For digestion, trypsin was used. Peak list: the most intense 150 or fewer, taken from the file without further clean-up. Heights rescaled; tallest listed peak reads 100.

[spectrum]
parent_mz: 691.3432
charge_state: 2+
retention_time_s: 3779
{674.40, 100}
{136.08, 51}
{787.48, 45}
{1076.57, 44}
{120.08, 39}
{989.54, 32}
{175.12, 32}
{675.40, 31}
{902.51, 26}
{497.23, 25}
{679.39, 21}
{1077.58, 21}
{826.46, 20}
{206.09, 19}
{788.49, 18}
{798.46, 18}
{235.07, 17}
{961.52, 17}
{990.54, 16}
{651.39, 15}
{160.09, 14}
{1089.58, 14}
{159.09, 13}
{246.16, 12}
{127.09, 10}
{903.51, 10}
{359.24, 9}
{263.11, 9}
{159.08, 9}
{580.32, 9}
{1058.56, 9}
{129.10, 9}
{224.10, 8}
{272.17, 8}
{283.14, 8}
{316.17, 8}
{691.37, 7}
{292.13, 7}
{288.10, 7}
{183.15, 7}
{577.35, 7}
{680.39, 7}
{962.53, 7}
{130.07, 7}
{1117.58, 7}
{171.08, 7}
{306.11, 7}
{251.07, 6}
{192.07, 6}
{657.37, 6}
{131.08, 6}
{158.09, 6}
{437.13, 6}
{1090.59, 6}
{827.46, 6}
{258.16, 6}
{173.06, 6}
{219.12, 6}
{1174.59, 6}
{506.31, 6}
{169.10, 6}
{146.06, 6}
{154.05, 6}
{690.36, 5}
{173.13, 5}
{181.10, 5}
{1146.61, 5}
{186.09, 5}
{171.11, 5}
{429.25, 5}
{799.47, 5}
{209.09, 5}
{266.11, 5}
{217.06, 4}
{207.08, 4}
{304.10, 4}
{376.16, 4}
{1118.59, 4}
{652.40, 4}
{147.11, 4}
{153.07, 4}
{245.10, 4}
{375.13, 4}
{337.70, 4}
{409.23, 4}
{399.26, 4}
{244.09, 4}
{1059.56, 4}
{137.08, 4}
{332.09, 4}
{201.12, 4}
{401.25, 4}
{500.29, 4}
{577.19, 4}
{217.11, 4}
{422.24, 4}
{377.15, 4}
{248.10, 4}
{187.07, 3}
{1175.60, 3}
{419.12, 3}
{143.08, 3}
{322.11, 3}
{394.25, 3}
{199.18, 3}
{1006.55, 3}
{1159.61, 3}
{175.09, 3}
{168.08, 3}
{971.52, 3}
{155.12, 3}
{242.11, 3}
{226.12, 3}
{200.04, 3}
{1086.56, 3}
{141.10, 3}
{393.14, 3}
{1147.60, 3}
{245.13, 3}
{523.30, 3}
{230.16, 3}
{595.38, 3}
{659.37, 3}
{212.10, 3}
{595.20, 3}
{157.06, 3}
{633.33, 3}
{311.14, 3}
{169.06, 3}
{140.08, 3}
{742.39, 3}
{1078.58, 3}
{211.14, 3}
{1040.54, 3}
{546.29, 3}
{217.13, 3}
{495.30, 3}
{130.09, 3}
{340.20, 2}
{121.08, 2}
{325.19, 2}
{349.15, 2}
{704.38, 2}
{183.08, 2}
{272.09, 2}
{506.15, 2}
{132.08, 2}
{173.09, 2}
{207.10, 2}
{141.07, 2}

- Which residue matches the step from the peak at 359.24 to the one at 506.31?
  Spacing 147.07 -> phenylalanine (F), residue mass 147.07.

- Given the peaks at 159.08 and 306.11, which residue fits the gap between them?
  A gap of 147.03 fits methionine (M) with oxidation, residue mass 147.04.

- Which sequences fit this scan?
  - ASM[+15.9949]SSDLPAFLAR (99%)

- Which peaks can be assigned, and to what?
  120.08 F immonium; 121.08 F immonium isotope; 131.08 a2; 141.07 b2-H2O; 141.10 internal PA-CO; 158.09 y1-NH3; 159.08 b2; 169.10 internal PA; 175.12 y1; 183.15 internal LP-CO; 207.08 internal SM[+15.9949]-CO; 211.14 internal LP; 217.06 internal SM[+15.9949]-H2O; 235.07 internal SM[+15.9949]; 242.11 b3-CH4SO; 246.16 y2; 288.10 b3-H2O; 304.10 internal SM[+15.9949]S-H2O; 306.11 b3; 316.17 internal PAF; 322.11 internal SM[+15.9949]S; 337.70 y6^2; 359.24 y3; 375.13 b4-H2O; 393.14 b4; 394.25 y7^2; 429.25 internal LPAF; 437.13 internal M[+15.9949]SSD; 500.29 internal PAFLA; 506.31 y4; 577.19 b6-H2O; 577.35 y5; 595.20 b6; 657.37 y6-NH3; 674.40 y6; 675.40 y6 isotope; 787.48 y7; 788.49 y7 isotope; 902.51 y8; 903.51 y8 isotope; 989.54 y9; 990.54 y9 isotope; 1058.56 y10-H2O; 1059.56 y10-H2O isotope; 1076.57 y10; 1077.58 y10 isotope; 1078.58 y10 2nd isotope; 1159.61 y11-CH4SO

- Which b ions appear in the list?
  b2, b3, b4 and b6.

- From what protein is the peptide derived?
  Tryptophan synthase (PTSG_03521, F2U5U9, Salpingoeca rosetta), residues 188 to 200.

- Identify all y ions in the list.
  y1, y2, y3, y4, y5, y6, y7, y8, y9 and y10.